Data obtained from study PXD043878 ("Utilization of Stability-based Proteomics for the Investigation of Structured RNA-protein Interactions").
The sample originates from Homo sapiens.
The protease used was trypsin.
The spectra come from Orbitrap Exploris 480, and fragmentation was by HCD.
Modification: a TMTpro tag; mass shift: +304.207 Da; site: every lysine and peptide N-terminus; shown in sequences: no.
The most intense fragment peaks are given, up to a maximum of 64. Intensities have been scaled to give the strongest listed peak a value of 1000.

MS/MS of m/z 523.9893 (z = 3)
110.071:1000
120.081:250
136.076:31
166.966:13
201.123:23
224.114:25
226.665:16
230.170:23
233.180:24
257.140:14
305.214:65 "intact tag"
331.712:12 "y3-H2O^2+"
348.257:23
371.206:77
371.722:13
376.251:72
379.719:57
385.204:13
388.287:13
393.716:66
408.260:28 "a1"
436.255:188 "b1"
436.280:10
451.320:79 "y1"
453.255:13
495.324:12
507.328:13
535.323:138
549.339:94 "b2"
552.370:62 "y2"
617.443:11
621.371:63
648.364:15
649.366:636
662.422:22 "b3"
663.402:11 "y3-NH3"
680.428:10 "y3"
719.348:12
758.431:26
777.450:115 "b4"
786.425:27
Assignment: MLLDLQTK
Reliability: 99%
Mods: only the fixed ones
Chemical formula: C58[13C]14H126N12[15N]4O19S
Theoretical neutral mass: 1568.9457 Da
Precursor error: +0.2 ppm
Explained intensity: 20%
Backbone bonds with an ion: 7 of 7
Source protein: Hyaluronan mediated motility receptor (HMMR, O75330)
Position in protein: 511-518
Precursor neutral mass: 1568.946 Da